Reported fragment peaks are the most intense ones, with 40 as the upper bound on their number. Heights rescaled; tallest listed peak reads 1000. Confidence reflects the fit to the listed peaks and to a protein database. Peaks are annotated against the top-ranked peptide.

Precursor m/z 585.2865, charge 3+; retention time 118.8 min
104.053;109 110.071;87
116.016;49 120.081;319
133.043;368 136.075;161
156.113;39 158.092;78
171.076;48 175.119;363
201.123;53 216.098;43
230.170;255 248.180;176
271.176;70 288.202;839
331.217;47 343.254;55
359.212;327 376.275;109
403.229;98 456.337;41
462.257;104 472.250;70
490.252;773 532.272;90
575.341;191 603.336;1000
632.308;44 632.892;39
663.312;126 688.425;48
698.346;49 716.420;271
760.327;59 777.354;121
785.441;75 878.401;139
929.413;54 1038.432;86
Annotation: 175.119 y1 | 288.202 y2 | 403.229 y3 | 532.272 y4 | 663.312 y5 | 777.354 y6 | 878.401 y7 | 1038.432 y8 | 359.212 b1 | 490.252 b2 | 603.336 b3 | 716.420 b4 | 158.092 y1-NH3 | 271.176 y2-NH3 | 760.327 y6-NH3 | 331.217 a1 | 462.257 a2 | 575.341 a3 | 688.425 a4 | 216.098 TN internal | 104.053 M immonium | 133.043 C(cam) immonium | 230.170 intact tag
Plausible peptides:
1. (tmt)-EMLIC(cam)TNMEDLR, firm
PTMs: a TMT 6/10/11-plex tag on the N-terminus and carbamidomethylation on C5
Formula: C69[13C]4H125N18[15N]O24S3
Bond coverage: 11 of 11
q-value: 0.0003
Observed mass: 1752.838 Da
Residues the ladder does not order: none

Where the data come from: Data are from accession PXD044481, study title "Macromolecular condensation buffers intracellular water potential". Sample origin: Mus musculus. Experimental condition: material: primary lung fibroblasts; tmt channels: control, hypoosmotic, hyperosmotic, low temperature, high temperature (duplicates) mixed in one run. Enzyme: trypsin. Which instrument and fragmentation? Q Exactive and HCD.